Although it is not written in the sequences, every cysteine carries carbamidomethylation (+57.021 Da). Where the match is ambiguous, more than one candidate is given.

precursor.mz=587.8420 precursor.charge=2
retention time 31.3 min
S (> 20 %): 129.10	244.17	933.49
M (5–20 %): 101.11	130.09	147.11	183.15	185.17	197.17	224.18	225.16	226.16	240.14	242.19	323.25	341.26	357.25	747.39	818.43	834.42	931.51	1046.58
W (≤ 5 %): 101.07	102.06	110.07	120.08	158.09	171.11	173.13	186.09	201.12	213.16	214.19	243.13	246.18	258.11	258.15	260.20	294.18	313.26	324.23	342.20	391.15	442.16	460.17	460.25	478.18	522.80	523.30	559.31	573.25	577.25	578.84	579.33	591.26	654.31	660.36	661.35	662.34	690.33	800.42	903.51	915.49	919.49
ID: KLVSSTSDLPK
Certainty: 0.99
Modifications: none
Monoisotopic mass: 1173.6605 Da
From protein: Hydroxymethylglutaryl-CoA synthase, mitochondrial (HMGCS2, P54868)
Taxon: Homo sapiens
Peak assignments:
- 147.11: y1
- 244.17: y2
- 357.25: y3
- 559.31: y5
- 660.36: y6
- 747.39: y7
- 834.42: y8
- 933.49: y9
- 1046.58: y10
- 242.19: b2
- 341.26: b3
- 818.43: b8
- 931.51: b9
- 129.10: y1-H2O
- 130.09: y1-NH3
- 226.16: y2-H2O
- 915.49: y9-H2O
- 224.18: b2-H2O
- 225.16: b2-NH3
- 323.25: b3-H2O
- 324.23: b3-NH3
- 800.42: b8-H2O
- 101.11: a1
- 214.19: a2
- 313.26: a3
- 579.33: p-NH3++
- 185.17: int. LV-CO
- 213.16: int. LV
- 391.15: int. STSD

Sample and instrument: organism=Homo sapiens. Sample conditions: method: Q Exactive, LC-MS/MS. Fragment ions were generated by HCD.